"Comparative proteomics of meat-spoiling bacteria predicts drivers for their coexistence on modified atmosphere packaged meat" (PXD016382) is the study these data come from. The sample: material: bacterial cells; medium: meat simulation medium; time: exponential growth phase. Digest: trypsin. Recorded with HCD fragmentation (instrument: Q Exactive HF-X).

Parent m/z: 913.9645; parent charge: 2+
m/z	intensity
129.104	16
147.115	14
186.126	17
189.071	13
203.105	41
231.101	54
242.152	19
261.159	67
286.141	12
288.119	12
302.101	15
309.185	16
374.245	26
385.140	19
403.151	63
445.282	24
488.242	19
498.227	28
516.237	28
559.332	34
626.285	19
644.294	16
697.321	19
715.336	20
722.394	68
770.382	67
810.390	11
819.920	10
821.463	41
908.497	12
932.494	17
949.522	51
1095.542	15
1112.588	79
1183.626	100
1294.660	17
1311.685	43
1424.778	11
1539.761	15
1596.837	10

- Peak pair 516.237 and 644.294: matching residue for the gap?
  With a residue mass of 128.059, glutamine (Q) matches the gap of 128.057.

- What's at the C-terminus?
  The residue is lysine (K).

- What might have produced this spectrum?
    TEGDLQAYQVYNAINK, high

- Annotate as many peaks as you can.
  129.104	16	y1-H2O
147.115	14	y1
186.126	17	?
189.071	13	?
203.105	41	a2
231.101	54	b2
242.152	19	LQ internal
261.159	67	y2
286.141	12	GDL internal
288.119	12	b3
302.101	15	EGD internal
309.185	16	?
374.245	26	y3
385.140	19	b4-H2O
403.151	63	b4
445.282	24	y4
488.242	19	a5
498.227	28	b5-H2O
516.237	28	b5
559.332	34	y5
626.285	19	b6-H2O
644.294	16	b6
697.321	19	b7-H2O
715.336	20	b7
722.394	68	y6
770.382	67	?
810.390	11	?
819.920	10	?
821.463	41	y7
908.497	12	?
932.494	17	y8-NH3
949.522	51	y8
1095.542	15	?
1112.588	79	y9
1183.626	100	y10
1294.660	17	y11-NH3
1311.685	43	y11
1424.778	11	y12
1539.761	15	?
1596.837	10	?

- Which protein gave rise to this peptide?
  Pyruvate oxidase (spxB, A0AB35G107, Leuconostoc gelidum), residues 367 to 382 (shared; other genes: 1).

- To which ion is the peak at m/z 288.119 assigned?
  Peak at m/z 288.119, assigned b3: the first 3 residues (TEG), charge 1+.

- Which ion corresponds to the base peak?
  m/z 1183.626 is due to y10, that is, the last 10 residues (AYQVYNAINK), charge 1+.